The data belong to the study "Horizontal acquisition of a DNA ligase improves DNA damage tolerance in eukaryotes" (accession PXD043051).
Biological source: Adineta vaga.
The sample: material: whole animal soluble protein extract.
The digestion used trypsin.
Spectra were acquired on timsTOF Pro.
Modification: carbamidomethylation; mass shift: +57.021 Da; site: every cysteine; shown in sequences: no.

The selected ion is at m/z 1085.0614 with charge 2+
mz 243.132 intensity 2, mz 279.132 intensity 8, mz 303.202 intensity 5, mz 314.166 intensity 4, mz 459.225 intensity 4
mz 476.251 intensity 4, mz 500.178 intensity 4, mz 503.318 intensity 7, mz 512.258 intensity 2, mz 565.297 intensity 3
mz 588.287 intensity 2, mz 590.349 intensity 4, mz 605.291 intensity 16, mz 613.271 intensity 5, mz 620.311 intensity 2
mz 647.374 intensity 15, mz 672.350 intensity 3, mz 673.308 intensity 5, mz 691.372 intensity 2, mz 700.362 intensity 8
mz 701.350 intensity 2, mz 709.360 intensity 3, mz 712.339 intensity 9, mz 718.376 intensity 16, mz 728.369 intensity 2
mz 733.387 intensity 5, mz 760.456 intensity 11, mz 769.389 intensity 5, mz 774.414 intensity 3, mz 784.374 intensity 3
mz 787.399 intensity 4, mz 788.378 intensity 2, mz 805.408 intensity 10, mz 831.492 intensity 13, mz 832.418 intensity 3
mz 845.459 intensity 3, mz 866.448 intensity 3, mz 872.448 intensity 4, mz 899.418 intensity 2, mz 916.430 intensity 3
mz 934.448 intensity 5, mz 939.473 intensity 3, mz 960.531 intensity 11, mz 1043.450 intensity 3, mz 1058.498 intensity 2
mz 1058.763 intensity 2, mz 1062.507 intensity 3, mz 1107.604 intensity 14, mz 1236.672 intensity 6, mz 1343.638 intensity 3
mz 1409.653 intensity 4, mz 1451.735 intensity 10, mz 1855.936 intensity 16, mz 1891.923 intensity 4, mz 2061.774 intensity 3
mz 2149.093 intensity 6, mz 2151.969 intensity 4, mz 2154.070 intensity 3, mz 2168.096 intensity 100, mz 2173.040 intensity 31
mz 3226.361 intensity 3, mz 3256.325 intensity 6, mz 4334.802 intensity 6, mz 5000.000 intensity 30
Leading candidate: ELAYQISEQFEALGSSIGVK (prob. 0.99)
Elemental formula: C97H153N23O33 | Matched intensity: 39% | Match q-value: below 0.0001 | Neutral mass: 2168.108 Da | Order taken from the database: E1-L2, Y4-Q5, S16-I17, G18-K20
Explained peaks: {"b2": 243.132, "y3": 303.202, "b3": 314.166, "b4-18": 459.225, "int. LAYQ": 476.251, "y5": 503.318, "y6": 590.349, "b5": 605.291, "y7": 647.374, "b6-18": 700.362, "b6-17": 701.350, "b6": 718.376, "y8": 760.456, "b7-18": 787.399, "b7-17": 788.378, "b7": 805.408, "y9": 831.492, "b8": 934.448, "y10": 960.531, "b9": 1062.507, "y11": 1107.604, "b12": 1409.653, "y14": 1451.735, "y17": 1855.936}